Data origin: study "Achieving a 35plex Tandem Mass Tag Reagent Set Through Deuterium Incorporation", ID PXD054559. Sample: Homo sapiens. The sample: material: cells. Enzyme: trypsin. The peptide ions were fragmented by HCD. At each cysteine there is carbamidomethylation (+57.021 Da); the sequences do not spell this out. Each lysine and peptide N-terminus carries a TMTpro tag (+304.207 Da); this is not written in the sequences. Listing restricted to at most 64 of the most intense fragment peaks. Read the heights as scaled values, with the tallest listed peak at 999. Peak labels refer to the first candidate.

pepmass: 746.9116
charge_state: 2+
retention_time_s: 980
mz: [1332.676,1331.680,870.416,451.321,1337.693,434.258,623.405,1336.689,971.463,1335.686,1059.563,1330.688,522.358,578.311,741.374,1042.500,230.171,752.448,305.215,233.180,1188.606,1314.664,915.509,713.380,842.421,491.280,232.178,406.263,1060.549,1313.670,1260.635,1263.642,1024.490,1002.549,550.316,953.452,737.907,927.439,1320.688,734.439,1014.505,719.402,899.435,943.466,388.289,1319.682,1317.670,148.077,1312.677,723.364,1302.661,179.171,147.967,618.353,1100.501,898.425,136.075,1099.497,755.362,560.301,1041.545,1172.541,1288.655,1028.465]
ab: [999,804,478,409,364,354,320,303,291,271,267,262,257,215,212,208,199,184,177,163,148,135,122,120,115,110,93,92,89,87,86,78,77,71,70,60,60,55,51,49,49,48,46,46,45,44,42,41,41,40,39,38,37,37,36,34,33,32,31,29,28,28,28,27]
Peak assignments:
y1 +K	451.32
y2 +A	522.36
y3 +T	623.41
y4 +E	752.45
y5 +Y	915.51
y6 +S	1002.55
y7 +G	1059.56
b1 +E	434.26
b2 +G	491.28
b3 +S	578.31
b4 +Y	741.37
b5 +E	870.42
b6 +T	971.46
b7 +A	1042.50
y4-H2O	734.44
y7-H2O	1041.55
b3-H2O	560.30
b4-H2O	723.36
b6-H2O	953.45
b7-H2O	1024.49
a1	406.26
a3	550.32
a4	713.38
a5	842.42
a6	943.47
a7	1014.51
precursor-H2O²⁺	737.91
imm. Y	136.08
whole tag	305.22
Likeliest peptide: EGSYETAK
Reliability: near certain, 99%
Modifications: only the fixed ones | Monoisotopic mass: 1491.8066 Da | Intensity explained: 48% | Bond coverage: 7 of 7 | Source protein: Neurogenic locus notch homolog protein 1 (NOTCH1, P46531) | Protein's organism: Homo sapiens